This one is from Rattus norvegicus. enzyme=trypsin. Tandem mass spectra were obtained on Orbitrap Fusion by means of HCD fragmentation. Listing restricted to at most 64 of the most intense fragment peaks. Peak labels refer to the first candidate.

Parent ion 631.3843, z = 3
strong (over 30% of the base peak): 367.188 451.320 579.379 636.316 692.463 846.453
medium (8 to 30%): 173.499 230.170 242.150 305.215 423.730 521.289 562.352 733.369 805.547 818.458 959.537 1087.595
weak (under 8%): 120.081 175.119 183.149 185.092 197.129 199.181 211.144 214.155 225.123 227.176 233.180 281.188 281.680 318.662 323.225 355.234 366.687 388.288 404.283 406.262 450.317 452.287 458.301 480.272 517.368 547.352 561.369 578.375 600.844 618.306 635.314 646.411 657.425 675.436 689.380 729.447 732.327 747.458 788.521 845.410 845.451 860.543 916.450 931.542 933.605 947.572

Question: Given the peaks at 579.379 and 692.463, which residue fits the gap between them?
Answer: With a residue mass of 113.084, leucine or isoleucine (L/I) matches the gap of 113.084.

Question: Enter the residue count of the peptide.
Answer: A total of 11 residues.

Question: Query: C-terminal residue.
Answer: Lysine (K).

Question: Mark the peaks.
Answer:
m/z 451.320: y1
m/z 579.379: y2
m/z 692.463: y3
m/z 805.547: y4
m/z 933.605: y5
m/z 406.262: b1
m/z 521.289: b2
m/z 636.316: b3
m/z 733.369: b4
m/z 846.453: b5
m/z 959.537: b6
m/z 1087.595: b7
m/z 561.369: y2-H2O
m/z 562.352: y2-NH3
m/z 281.680: y2-NH3²⁺
m/z 675.436: y3-NH3
m/z 788.521: y4-NH3
m/z 618.306: b3-H2O
m/z 818.458: a5
m/z 931.542: a6
m/z 183.149: PL-CO internal
m/z 199.181: LL-CO internal
m/z 211.144: PL internal
m/z 214.155: LQ-CO internal
m/z 227.176: LL internal
m/z 242.150: LQ internal
m/z 355.234: LLQ internal
m/z 452.287: PLLQ internal
m/z 305.215: intact tag

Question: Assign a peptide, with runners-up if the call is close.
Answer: [TMTpro]-TDDPLLQLLQK[TMTpro] [confident, 99%]

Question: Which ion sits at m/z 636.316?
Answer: The identity of the m/z 636.316 peak is b3: the first 3 residues (TDD), charge 1+.

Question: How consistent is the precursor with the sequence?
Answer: Computed m/z 631.3831, giving +1.9 ppm error.